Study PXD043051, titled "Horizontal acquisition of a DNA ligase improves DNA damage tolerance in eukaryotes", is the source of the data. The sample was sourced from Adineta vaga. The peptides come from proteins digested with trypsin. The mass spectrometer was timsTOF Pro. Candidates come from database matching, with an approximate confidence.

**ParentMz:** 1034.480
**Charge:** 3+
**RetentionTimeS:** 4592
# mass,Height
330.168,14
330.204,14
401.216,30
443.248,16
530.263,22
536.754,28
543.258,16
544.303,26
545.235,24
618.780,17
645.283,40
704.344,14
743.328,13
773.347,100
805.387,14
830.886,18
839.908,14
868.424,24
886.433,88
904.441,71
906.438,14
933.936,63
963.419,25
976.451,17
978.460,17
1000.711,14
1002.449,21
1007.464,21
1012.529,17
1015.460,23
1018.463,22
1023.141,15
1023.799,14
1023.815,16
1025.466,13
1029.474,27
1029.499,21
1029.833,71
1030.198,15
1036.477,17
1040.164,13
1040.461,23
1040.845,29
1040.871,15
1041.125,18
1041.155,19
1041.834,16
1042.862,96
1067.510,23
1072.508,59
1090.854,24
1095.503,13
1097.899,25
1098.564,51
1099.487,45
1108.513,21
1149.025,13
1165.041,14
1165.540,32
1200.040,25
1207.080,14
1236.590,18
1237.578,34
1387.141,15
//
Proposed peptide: TVELTC(cam)TVYGGDQNTNIYWIQDEPER, 0.90
Modifications: carbamidomethylation on C6; Elemental formula: C134H201N35O48S; Monoisotopic mass: 3100.4084 Da; Bond coverage: 12 of 25; Neutral mass: 3100.418 Da; Peptide ends: one end was not made by the enzyme
Marked peaks: y3 at 401.216; y4 at 530.263; y5 at 645.283; y6 at 773.347; y7 at 886.433; y8 at 1072.508; y8++ at 536.754; y18++ at 1099.487; y19++ at 1149.025; b3 at 330.168; b4 at 443.248; b5 at 544.303; b7 at 805.387; b8 at 904.441; b9 at 1067.510; y7-H2O at 868.424; y13-NH3++ at 830.886; int(WIQD) at 543.258